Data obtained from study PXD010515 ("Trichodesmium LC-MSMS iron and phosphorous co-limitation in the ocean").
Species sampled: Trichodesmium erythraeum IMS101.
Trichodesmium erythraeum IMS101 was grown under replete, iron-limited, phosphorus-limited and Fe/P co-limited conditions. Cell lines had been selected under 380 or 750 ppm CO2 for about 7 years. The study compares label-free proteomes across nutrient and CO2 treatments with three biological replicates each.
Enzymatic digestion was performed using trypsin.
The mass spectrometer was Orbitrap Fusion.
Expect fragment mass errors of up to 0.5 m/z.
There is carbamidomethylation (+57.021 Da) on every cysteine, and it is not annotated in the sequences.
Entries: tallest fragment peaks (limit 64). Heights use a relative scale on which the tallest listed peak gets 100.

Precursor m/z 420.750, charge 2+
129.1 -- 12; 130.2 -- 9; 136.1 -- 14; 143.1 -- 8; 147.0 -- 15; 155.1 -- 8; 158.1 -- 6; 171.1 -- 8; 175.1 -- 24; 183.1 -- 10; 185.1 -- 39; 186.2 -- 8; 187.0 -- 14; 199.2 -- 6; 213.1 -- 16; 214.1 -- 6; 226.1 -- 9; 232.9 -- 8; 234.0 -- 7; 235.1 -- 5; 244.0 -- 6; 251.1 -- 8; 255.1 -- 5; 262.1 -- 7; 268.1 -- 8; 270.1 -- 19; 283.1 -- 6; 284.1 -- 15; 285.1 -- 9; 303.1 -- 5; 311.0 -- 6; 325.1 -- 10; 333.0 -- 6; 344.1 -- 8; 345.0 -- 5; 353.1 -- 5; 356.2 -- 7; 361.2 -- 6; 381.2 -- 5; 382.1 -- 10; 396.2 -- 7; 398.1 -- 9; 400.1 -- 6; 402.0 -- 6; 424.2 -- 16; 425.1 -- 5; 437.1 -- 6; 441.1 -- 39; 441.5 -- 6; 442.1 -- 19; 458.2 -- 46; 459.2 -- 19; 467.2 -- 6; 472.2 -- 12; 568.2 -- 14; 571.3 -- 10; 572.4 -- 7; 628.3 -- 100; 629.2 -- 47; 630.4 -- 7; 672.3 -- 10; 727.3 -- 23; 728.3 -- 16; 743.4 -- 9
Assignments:
158.1,y1-NH3
175.1,y1
185.1,a2
213.1,b2
270.1,b3
344.1,y3-NH3
361.2,y3
458.2,y4
459.2,y4 M+1
571.3,y5
628.3,y6
629.2,y6 M+1
727.3,y7
Proposed sequence: IVGLPGER
Certainty: high
Other possibilities: -
Mods: none; Formula: C37H65N11O11; Monoisotopic mass: 839.4865 Da; Explained intensity: 43%; Bond coverage: 6 of 7; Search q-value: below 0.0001; Taxon: Trichodesmium erythraeum; Residues whose order the peaks leave open: G6-E7